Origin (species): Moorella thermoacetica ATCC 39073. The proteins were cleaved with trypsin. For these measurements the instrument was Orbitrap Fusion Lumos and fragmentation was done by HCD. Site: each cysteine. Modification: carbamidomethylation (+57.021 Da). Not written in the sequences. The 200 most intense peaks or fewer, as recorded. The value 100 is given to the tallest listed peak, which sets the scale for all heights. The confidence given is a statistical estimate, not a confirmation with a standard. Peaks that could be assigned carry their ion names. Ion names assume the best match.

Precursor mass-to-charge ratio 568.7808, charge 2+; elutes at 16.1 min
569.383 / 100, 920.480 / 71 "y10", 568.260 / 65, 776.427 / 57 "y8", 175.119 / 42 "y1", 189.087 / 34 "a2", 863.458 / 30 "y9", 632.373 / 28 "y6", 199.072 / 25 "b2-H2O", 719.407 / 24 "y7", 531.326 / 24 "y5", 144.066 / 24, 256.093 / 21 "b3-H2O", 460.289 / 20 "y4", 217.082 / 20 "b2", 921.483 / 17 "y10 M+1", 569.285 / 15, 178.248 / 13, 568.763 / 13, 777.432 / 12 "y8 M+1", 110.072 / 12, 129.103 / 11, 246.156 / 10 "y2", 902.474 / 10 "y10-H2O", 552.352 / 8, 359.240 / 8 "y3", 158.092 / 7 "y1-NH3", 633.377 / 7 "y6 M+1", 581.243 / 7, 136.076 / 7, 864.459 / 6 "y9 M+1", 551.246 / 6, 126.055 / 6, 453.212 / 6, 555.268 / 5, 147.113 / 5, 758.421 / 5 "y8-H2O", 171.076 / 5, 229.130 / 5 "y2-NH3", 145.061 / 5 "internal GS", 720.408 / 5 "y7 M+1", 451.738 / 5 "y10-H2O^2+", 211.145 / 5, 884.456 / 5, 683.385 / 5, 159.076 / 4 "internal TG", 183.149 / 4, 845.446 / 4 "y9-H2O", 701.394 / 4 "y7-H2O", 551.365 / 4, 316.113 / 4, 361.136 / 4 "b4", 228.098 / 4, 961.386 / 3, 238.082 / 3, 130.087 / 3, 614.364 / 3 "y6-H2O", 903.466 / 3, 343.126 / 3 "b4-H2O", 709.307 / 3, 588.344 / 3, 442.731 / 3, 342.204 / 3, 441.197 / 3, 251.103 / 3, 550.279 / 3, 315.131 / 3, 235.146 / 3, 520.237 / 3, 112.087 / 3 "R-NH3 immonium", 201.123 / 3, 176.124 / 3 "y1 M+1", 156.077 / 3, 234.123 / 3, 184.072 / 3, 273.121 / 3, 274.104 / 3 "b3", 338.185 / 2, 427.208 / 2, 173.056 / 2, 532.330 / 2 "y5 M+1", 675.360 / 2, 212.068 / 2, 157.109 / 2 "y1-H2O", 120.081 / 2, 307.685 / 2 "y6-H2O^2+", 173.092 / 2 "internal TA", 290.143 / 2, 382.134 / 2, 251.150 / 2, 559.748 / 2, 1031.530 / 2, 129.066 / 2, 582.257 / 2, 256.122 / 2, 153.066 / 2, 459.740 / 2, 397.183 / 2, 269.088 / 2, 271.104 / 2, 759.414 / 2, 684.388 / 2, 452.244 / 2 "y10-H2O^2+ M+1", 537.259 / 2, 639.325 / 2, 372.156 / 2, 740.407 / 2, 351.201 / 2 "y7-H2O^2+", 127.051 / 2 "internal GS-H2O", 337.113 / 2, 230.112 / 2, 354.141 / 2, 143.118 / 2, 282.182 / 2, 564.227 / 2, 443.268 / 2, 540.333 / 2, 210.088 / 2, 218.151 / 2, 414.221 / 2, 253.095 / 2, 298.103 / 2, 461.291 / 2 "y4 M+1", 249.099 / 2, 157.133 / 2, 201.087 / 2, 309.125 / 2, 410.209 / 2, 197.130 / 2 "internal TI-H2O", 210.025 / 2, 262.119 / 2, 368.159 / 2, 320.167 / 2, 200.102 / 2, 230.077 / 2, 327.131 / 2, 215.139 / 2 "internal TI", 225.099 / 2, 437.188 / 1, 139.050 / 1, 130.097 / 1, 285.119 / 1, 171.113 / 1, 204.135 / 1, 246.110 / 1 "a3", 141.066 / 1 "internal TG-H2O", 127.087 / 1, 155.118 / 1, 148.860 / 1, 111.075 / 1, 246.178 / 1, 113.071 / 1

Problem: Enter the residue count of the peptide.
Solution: The peptide is 12 residues long.

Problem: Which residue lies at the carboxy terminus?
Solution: R = arginine.

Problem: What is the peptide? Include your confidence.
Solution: DTGSGSTATIAR 0.99

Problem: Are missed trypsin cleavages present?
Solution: It has none.

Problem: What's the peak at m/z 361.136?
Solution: It is b4 at m/z 361.136: the first 4 residues (DTGS), charge 1+.